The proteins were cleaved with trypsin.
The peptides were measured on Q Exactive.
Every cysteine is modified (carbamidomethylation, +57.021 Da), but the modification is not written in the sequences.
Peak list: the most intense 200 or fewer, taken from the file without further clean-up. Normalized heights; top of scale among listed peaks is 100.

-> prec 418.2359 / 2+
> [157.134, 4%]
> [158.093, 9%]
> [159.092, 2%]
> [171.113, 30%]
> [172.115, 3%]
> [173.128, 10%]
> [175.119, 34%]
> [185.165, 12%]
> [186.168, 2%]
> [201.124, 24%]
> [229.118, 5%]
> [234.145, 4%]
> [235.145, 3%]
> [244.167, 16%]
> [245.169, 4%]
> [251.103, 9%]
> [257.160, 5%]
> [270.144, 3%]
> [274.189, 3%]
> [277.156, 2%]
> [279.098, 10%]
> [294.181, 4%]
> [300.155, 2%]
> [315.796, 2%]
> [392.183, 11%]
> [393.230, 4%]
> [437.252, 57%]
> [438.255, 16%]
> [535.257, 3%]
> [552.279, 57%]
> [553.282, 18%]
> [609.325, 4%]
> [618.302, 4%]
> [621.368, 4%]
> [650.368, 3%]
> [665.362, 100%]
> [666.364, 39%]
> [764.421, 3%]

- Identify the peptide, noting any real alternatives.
  - AVIDYVR - very high, 99%

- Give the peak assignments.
  158.093 y1-17, 171.113 b2, 172.115 b2 13C, 175.119 y1, 201.124 internal-ID-28, 229.118 internal-ID, 251.103 internal-DY-28, 257.160 y2-17, 274.189 y2, 279.098 internal-DY, 392.183 internal-IDY, 437.252 y3, 438.255 y3 13C, 535.257 y4-17, 552.279 y4, 553.282 y4 13C, 665.362 y5, 666.364 y5 13C

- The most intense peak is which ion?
  Peak at m/z 665.362, assigned y5: the last 5 residues (IDYVR), charge 1+.

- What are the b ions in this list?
  b2.